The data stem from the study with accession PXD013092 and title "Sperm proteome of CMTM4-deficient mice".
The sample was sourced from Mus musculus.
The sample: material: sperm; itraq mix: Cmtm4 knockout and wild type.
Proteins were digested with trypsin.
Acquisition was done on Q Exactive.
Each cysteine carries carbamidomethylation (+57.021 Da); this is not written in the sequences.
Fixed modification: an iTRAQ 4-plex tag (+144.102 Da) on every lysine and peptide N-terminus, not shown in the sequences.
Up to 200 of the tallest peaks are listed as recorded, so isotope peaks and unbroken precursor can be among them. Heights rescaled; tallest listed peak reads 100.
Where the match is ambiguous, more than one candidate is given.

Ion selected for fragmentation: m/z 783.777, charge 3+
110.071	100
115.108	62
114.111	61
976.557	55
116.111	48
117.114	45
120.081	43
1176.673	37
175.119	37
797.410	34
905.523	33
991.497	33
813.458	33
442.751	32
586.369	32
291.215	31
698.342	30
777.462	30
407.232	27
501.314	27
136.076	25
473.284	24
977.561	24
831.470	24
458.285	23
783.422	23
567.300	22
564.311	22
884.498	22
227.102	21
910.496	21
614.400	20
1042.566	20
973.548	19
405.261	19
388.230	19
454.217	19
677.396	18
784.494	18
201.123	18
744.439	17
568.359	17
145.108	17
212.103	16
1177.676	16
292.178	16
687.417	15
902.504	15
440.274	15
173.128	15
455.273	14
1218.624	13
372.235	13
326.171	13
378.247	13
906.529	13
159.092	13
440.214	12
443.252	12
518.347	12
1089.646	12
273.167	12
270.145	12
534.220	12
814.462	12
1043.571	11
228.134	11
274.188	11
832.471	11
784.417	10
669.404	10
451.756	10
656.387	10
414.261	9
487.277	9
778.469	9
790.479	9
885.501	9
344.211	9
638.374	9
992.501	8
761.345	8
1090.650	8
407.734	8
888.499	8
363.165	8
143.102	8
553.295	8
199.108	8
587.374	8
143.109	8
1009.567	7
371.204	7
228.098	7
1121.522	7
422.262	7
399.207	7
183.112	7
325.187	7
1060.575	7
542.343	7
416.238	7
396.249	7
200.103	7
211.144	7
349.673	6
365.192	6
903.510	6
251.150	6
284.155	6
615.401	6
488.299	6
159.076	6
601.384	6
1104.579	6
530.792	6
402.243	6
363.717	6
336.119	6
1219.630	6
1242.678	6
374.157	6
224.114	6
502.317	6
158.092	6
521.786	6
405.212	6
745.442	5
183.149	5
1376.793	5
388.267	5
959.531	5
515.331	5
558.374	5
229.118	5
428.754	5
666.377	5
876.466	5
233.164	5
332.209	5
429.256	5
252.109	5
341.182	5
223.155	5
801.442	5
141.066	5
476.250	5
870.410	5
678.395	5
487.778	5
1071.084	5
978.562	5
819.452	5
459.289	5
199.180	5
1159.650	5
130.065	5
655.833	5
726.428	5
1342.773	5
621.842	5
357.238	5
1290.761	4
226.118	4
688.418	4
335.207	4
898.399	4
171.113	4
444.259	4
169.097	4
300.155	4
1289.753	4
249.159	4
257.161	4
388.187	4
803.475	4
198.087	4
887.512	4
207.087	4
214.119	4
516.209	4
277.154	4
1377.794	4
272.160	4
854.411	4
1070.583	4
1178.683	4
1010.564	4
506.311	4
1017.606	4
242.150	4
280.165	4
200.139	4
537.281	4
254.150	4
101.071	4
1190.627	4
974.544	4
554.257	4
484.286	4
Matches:
* QVTITGSAASISLAQYLINVR (secure)
Calculated monoisotopic mass: 2348.3185 Da | Backbone bonds with an ion: 20 of 20 | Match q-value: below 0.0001 | Source protein: Poly(rC)-binding protein 2 (Pcbp2, Q61990) | Organism: Mus musculus | Precursor neutral mass: 2348.309 Da
Labelled peaks: 175.119 [y(1)], 274.188 [y(2)], 388.230 [y(3)], 501.314 [y(4)], 614.400 [y(5)], 777.462 [y(6)], 905.523 [y(7)], 976.557 [y(8)], 1089.646 [y(9)], 1176.673 [y(10)], 1289.753 [y(11)], 1376.793 [y(12)], 273.167 [b(1)], 372.235 [b(2)], 473.284 [b(3)], 586.369 [b(4)], 687.417 [b(5)], 744.439 [b(6)], 831.470 [b(7)], 902.504 [b(8)], 973.548 [b(9)], 1060.575 [b(10)], 158.092 [y(1)-17], 257.161 [y(2)-17], 371.204 [y(3)-17], 484.286 [y(4)-17], 888.499 [y(7)-17], 959.531 [y(8)-17], 1159.650 [y(10)-17], 455.273 [b(3)-18], 568.359 [b(4)-18], 669.404 [b(5)-18], 726.428 [b(6)-18], 813.458 [b(7)-18], 884.498 [b(8)-18], 1042.566 [b(10)-18], 1242.678 [b(12)-18], 558.374 [a(4)], 803.475 [a(7)], 254.150 [internal-ITG-18], 272.160 [internal-ITG], 363.165 [internal-AQY], 405.212 [internal-QYL], 476.250 [internal-LAQY], 101.071 [imm. Q], 136.076 [imm. Y], 145.108 [whole tag], 114.111 [reporter], 115.108 [reporter], 116.111 [reporter], 117.114 [reporter], 502.317 [y(4) 13C], 587.374 [b(4) 13C], 615.401 [y(5) 13C], 688.418 [b(5) 13C], 745.442 [b(6) 13C], 778.469 [y(6) 13C], 814.462 [b(7)-18 13C], 832.471 [b(7) 13C], 885.501 [b(8)-18 13C], 903.510 [b(8) 13C], 906.529 [y(7) 13C], 974.544 [b(9) 13C], 977.561 [y(8) 13C], 978.562 [y(8) 13C2], 1043.571 [b(10)-18 13C], 1090.650 [y(9) 13C], 1177.676 [y(10) 13C], 1178.683 [y(10) 13C2], 1290.761 [y(11) 13C], 1377.794 [y(12) 13C]